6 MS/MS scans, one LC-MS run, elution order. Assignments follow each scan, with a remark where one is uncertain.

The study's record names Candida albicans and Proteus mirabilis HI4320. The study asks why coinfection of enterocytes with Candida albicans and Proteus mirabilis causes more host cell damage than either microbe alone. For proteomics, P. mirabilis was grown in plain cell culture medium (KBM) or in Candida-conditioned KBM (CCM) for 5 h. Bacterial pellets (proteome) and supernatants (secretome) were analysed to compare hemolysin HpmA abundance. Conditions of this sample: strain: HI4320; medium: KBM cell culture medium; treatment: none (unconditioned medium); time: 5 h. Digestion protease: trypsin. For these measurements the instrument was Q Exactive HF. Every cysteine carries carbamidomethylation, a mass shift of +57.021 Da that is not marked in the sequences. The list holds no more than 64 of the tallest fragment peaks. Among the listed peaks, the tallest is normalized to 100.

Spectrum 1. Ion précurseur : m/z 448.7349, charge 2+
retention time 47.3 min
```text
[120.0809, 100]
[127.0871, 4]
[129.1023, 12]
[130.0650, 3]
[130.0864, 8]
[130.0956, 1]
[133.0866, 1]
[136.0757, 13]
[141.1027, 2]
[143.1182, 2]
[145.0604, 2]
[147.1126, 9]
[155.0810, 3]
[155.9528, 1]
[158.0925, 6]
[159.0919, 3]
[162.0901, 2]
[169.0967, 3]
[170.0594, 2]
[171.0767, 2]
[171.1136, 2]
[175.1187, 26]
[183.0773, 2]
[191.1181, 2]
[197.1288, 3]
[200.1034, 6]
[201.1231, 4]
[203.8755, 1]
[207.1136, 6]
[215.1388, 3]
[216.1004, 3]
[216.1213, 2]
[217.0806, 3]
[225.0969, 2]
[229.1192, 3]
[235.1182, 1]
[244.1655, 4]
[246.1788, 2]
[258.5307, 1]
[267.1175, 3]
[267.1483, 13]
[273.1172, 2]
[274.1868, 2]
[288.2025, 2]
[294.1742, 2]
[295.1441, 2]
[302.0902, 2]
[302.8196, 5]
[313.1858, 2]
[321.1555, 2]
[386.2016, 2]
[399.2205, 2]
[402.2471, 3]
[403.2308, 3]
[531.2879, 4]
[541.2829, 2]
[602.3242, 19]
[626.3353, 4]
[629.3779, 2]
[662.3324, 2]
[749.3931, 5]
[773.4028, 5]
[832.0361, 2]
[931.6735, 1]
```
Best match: FFAQIDR, probability 0.99
Modifications: none
Elemental formula: C42H61N11O11
Precursor mass error: +0.1 ppm
Protein match: Exported protein (PMI2504, B4EWX2)
Location: 176-182
Annotation: {"imm. F": 120.0809, "y1-NH3": 158.0925, "y1": 175.1187, "internal AQ": 200.1034, "internal ID-CO": 201.1231, "internal ID": 229.1192, "a2": 267.1483, "y2-NH3": 273.1172, "b2": 295.1441, "internal AQI": 313.1858, "y3-NH3": 386.2016, "y3": 403.2308, "y4": 531.2879, "y5": 602.3242, "y6": 749.3931}

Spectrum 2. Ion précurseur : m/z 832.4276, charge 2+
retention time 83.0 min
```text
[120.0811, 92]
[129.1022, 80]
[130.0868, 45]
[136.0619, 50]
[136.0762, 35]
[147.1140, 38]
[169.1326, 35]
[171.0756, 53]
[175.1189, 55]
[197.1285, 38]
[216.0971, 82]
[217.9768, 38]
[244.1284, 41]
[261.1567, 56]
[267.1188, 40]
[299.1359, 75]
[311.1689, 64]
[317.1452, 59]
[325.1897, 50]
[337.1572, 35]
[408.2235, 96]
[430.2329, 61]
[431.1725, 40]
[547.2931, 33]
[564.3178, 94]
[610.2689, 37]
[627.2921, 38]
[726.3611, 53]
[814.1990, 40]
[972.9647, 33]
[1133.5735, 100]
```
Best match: TSQLTPVNCVGVFNK, probability 0.99
Modifications: only the fixed ones
Elemental formula: C72H118N20O23S
Precursor mass error: +0.4 ppm
Protein match: Lipoprotein (PMI1102, B4ETN4)
Location: 27-41
Annotation: {"imm. F": 120.0811, "y1-H2O": 129.1022, "y1-NH3": 130.0868, "y1": 147.1140, "internal PV-CO": 169.1326, "b2-H2O": 171.0756, "internal PV": 197.1285, "internal SQ": 216.0971, "y2-NH3": 244.1284, "y2": 261.1567, "b3-H2O": 299.1359, "b3": 317.1452, "y3": 408.2235, "b4": 430.2329, "internal NCVG": 431.1725, "y5-NH3": 547.2931, "y5": 564.3178, "internal PVNCVG": 627.2921, "y10": 1133.5735}

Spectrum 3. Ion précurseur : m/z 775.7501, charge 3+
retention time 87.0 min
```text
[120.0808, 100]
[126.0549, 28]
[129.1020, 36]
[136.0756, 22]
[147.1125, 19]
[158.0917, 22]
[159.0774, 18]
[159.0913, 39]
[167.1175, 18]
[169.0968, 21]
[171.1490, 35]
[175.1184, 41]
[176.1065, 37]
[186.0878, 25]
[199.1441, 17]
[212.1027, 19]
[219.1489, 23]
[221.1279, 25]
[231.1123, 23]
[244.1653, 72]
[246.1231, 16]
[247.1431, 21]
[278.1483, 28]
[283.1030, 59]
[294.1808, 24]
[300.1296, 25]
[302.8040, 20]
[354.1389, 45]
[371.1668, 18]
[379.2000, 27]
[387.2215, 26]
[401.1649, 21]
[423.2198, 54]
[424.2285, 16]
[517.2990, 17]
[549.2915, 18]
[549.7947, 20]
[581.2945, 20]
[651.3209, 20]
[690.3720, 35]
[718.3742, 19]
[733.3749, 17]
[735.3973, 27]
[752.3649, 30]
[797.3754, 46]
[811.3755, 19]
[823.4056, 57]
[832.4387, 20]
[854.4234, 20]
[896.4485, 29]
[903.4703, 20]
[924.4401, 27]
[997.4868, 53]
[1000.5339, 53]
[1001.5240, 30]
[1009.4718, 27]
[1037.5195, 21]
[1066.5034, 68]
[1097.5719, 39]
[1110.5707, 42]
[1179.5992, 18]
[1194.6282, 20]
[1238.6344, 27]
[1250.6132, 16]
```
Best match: VVNPPVEPPTTPPPAVSETTAPK, probability 0.99
Modifications: none
Elemental formula: C105H169N25O34
Precursor mass error: +0.9 ppm
Protein match: Cell division protein DedD (dedD, B4EZF3)
Location: 111-133
Annotation: {"y1-H2O": 129.1020, "y1": 147.1125, "a2": 171.1490, "b2": 199.1441, "y2": 244.1653, "internal PPV": 294.1808, "internal PPVE": 423.2198, "y5": 517.2990, "y11^2": 549.2915, "y11^2 isotope": 549.7947, "internal PPAVSE": 581.2945, "b7-NH3": 718.3742, "y7": 733.3749, "b7": 735.3973, "y8": 832.4387, "y9": 903.4703, "y10": 1000.5339, "y11": 1097.5719, "y12": 1194.6282}
Another precursor seems to contribute: QGNALGWATAGGSGFR/2 at m/z 775.38, with y1 175.1184, b2 186.0878, b3 300.1296, b4 371.1668, y7 651.3209, y8 752.3649, y9 823.4056, y11 1066.5034

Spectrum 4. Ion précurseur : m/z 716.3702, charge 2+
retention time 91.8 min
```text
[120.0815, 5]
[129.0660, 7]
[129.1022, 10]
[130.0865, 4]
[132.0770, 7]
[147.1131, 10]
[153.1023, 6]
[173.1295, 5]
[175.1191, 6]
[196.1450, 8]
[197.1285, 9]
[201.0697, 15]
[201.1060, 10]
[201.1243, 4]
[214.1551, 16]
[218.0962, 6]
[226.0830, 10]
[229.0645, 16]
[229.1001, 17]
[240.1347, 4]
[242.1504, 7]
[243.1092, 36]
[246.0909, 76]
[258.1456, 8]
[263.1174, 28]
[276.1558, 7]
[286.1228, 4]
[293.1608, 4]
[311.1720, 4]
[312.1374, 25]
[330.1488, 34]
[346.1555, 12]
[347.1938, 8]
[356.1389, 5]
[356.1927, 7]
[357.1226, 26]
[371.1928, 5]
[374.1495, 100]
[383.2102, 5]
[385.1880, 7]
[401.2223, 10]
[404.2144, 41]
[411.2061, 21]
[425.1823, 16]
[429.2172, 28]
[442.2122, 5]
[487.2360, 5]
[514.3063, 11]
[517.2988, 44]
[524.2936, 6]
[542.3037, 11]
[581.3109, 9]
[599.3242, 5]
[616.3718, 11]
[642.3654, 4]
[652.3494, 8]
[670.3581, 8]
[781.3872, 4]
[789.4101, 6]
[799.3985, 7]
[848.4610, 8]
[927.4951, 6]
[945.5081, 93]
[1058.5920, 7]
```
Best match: MNQIPMTVLGAEK, probability 0.99
Modifications: none
Elemental formula: C61H106N16O19S2
Precursor mass error: -0.2 ppm
Protein match: Transcription elongation factor GreA (greA, B4F2B0)
Location: 1-13
Annotation: {"internal GA": 129.0660, "y1-H2O": 129.1022, "y1-NH3": 130.0865, "y1": 147.1131, "internal TV-CO": 173.1295, "internal PM-CO": 201.1060, "internal TV": 201.1243, "internal QI-CO": 214.1551, "a2": 218.0962, "b2-NH3": 229.0645, "internal PM": 229.1001, "internal QI": 242.1504, "internal NQ": 243.1092, "b2": 246.0909, "y2-H2O": 258.1456, "y2": 276.1558, "internal PMT-H2O": 312.1374, "internal PMT": 330.1488, "a3": 346.1555, "y3": 347.1938, "b3-H2O": 356.1389, "internal NQI": 356.1927, "b3-NH3": 357.1226, "internal LGAE": 371.1928, "b3": 374.1495, "y4": 404.2144, "internal PMTV": 429.2172, "b4": 487.2360, "y5": 517.2988, "internal PMTVL": 542.3037, "internal PMTVLG": 599.3242, "y6": 616.3718, "y8": 848.4610, "y9-H2O": 927.4951, "y9": 945.5081, "y10": 1058.5920}

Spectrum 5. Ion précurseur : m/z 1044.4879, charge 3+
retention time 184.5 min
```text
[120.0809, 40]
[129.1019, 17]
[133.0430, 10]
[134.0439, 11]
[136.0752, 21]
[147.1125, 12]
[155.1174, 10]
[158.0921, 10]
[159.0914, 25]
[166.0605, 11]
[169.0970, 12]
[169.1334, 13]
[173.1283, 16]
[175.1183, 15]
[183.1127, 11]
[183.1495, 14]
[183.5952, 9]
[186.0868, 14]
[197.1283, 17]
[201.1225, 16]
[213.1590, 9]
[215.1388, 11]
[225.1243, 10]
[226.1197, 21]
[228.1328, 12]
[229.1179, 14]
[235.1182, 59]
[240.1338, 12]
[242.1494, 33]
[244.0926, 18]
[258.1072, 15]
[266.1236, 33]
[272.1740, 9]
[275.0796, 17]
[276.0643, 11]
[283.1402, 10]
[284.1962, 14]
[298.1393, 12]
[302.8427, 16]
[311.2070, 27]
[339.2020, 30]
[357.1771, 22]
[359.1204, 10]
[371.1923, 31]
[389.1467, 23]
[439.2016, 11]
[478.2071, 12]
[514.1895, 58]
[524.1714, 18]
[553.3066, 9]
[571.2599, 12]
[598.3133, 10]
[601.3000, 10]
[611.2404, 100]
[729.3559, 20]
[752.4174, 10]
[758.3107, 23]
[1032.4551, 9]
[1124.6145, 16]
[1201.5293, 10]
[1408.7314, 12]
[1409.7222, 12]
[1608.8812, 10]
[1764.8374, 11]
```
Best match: IQEVQMLTVNCLCDLIDNTLFPHQDD, probability 0.90
Modifications: only the fixed ones
Elemental formula: C133H211N35O46S3
Precursor mass error: +0.3 ppm
Protein match: DnaA initiator-associating protein (diaA, B4EXP0)
Location: 171-196
Annotation: {"imm. F": 120.0809, "imm. C(cam)": 133.0430, "y1": 134.0439, "b2-NH3": 225.1243, "b2": 242.1494, "internal QEV": 357.1771, "y3-H2O": 359.1204, "b3": 371.1923, "internal LCD": 389.1467, "y8-NH3^2": 478.2071, "y4": 514.1895, "b5": 598.3133, "y5": 611.2404, "b6": 729.3559, "y6": 758.3107, "y10": 1201.5293}

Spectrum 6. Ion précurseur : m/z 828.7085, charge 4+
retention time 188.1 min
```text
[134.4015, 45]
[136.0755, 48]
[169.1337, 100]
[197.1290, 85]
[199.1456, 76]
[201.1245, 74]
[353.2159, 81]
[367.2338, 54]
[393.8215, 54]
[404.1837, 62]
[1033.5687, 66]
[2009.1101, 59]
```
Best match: VVVMNMETLDIIDALGVPVVGLPQTNVHLPK, probability 0.60
Annotation: {"b2": 199.1456, "y9": 1033.5687}